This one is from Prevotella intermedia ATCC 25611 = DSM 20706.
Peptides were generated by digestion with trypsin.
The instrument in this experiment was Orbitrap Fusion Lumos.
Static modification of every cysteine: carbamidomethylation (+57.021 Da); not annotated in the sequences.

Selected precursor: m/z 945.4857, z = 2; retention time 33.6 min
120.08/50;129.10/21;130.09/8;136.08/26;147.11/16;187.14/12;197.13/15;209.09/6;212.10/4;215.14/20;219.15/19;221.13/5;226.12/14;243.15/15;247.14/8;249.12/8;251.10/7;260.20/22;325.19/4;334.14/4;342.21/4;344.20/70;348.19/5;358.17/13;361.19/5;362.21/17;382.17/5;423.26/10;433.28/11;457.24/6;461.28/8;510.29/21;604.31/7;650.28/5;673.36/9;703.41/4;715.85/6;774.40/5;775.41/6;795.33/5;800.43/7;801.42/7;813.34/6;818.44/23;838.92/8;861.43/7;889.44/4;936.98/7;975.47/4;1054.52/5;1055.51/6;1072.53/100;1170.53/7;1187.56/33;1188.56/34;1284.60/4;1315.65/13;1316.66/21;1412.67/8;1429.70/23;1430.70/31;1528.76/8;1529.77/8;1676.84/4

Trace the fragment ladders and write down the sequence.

From precursor m/z 945.4857 and charge 2+, the neutral mass comes to 1888.957 Da.

y ions read from the C-terminal end; the starting point is water plus a proton (19.018):
y1 147.11: +128.09 = K
y2 260.20: +113.09 = L/I
y3 423.26: +163.06 = Y
y4 510.29: +87.03 = S
y5 673.36: +163.07 = Y
y6 774.40: +101.04 = T
y7 861.43: +87.03 = S
y8 975.47: +114.04 = N
y9 1072.53: +97.06 = P
y10 1187.56: +115.03 = D
y11 1315.65: +128.09 = K
y12 1429.70: +114.05 = N
y13 1528.76: +99.06 = V
Final y -> MH+: 361.20 = a gap, left open

With a proton (1.007) as the starting point, the b ladder from the N-terminus reads:
b2 215.14: +214.13 = a mass that would fit L/I + T
b3 362.21: +147.07 = F
b4 461.28: +99.07 = V
b6 703.41: +242.13 = a mass that would fit E + L/I, or K + N
b7 818.44: +115.03 = D

These steps get as far as <gap 214.13>FVNKDPNSTYSYLK, leaving the gaps open. Any L could be I.

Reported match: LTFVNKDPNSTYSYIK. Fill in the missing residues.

Gap 214.13 -> LT (214.132)
Peptide mass: 1888.957 Da (calculated).

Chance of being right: 99%
Peak assignments: 120.08 imm F; 129.10 y1-H2O+; 130.09 y1-NH3+; 136.08 imm Y; 147.11 y1+; 187.14 a2+; 197.13 b2-H2O+; 212.10 int(PN); 215.14 b2+; 219.15 int(FV-CO); 221.13 int(TF-CO); 243.15 int(NK); 247.14 int(FV); 249.12 int(TF); 251.10 int(YS); 260.20 y2+; 342.21 int(VNK); 344.20 b3-H2O+; 348.19 int(TFV); 358.17 int(NKD); 361.19 int(FVN); 362.21 b3+; 423.26 y3+; 433.28 a4+; 457.24 int(VNKD); 461.28 b4+; 510.29 y4+; 650.28 int(PNSTYS); 673.36 y5+; 703.41 b6+; 774.40 y6+; 800.43 b7-H2O+; 801.42 b7-NH3+; 818.44 b7+; 861.43 y7+; 936.98 prec-NH3++; 975.47 y8+; 1054.52 y9-H2O+; 1055.51 y9-NH3+; 1072.53 y9+; 1170.53 y10-NH3+; 1187.56 y10+; 1188.56 y10+ M+1; 1315.65 y11+; 1316.66 y11+ M+1; 1412.67 y12-NH3+; 1429.70 y12+; 1430.70 y12+ M+1; 1528.76 y13+; 1529.77 y13+ M+1